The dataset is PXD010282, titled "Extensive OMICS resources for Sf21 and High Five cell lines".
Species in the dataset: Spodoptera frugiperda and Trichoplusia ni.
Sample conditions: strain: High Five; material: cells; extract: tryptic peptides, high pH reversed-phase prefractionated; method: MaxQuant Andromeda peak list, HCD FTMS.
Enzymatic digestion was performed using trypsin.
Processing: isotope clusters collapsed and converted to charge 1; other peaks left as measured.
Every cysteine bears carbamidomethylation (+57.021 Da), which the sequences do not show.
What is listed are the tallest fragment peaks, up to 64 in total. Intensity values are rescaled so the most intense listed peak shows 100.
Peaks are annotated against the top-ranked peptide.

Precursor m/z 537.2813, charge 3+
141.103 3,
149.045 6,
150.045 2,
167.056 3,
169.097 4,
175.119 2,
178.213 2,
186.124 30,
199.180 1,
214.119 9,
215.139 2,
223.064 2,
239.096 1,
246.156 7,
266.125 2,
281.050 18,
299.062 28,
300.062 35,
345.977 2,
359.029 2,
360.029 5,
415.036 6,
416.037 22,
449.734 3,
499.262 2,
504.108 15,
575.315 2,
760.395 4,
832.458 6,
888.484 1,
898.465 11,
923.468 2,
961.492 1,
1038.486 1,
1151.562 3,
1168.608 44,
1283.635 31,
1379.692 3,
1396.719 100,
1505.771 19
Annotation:
y1: 175.119
a2: 186.124
b2: 214.119
y2: 246.156
y8++: 449.734
internal IDNR: 499.262
y5: 575.315
y8: 898.465
y10: 1168.608
y11: 1283.635
y12-NH3: 1379.692
y12: 1396.719
Best candidate: NVIDNRPPELSEAR
Conf.: 0.99
Alternatives: n/a
PTMs: none
Calculated monoisotopic mass: 1608.8220 Da
Error: +0.1 ppm
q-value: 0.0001
From protein: Transcription factor capicua isoform X1 (LOC113499164, A0A7E5W3W3)
Residues: 778-791
Residues the ladder does not order: N1-V2, N5-R6, P7-E9, L10-E12